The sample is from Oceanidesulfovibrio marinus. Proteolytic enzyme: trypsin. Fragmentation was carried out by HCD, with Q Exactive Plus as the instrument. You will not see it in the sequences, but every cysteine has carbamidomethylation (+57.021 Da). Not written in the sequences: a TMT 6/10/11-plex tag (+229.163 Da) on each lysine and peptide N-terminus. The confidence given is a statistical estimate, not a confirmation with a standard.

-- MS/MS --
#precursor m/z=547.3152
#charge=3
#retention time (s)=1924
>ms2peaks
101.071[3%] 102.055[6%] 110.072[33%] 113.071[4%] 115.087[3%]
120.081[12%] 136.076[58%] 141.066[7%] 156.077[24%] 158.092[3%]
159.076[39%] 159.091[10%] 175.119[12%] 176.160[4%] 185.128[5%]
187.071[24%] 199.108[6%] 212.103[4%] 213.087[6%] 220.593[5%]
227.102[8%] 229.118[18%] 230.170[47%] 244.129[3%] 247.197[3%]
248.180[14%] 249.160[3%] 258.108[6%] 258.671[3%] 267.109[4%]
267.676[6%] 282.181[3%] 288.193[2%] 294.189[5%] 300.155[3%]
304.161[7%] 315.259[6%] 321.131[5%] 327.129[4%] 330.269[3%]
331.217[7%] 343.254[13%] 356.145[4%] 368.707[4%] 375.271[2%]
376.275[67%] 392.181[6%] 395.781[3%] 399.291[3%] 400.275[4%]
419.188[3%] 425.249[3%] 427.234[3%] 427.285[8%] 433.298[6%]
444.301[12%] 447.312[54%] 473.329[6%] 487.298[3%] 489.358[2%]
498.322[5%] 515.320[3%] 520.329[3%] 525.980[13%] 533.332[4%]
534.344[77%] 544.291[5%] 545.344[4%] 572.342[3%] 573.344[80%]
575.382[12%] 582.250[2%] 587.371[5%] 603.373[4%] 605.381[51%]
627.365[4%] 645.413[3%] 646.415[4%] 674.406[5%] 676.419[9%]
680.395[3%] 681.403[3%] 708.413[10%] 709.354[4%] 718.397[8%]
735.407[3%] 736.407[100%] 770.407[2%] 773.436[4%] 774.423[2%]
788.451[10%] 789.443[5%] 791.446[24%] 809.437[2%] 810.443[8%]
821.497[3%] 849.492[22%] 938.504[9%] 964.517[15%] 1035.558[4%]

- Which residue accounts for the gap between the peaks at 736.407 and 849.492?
  The distance between the peaks is 113.085, which fits the residue mass of leucine or isoleucine (L/I), 113.084.

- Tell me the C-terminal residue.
  Lysine (K).

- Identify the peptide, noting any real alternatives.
  1. TIEYIN(+0.98)AASAK | confident, 99%

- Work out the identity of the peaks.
  Imm-E at 102.055 | Imm-Y at 136.076 | internal AS-H2O at 141.066 | internal AS at 159.076 | internal N(+0.98)A at 187.071 | internal IN(+0.98) at 229.118 | cleaved tag at 230.170 | internal N(+0.98)AA at 258.108 | y_3-H2O++ at 258.671 | y_3++ at 267.676 | y_4-H2O++ at 294.189 | internal IN(+0.98)A at 300.155 | b_1+ at 331.217 | y_1+ at 376.275 | internal YIN(+0.98) at 392.181 | b_2+ at 444.301 | y_2+ at 447.312 | y_3+ at 534.344 | a_3+ at 545.344 | b_3+ at 573.344 | y_4-H2O+ at 587.371 | y_4+ at 605.381 | y_5+ at 676.419 | a_4+ at 708.413 | b_4-H2O+ at 718.397 | b_4+ at 736.407 | y_6-H2O+ at 773.436 | y_6-NH3+ at 774.423 | y_6+ at 791.446 | a_5+ at 821.497 | b_5+ at 849.492 | b_6+ at 964.517 | b_7+ at 1035.558

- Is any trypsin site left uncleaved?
  Count: 0.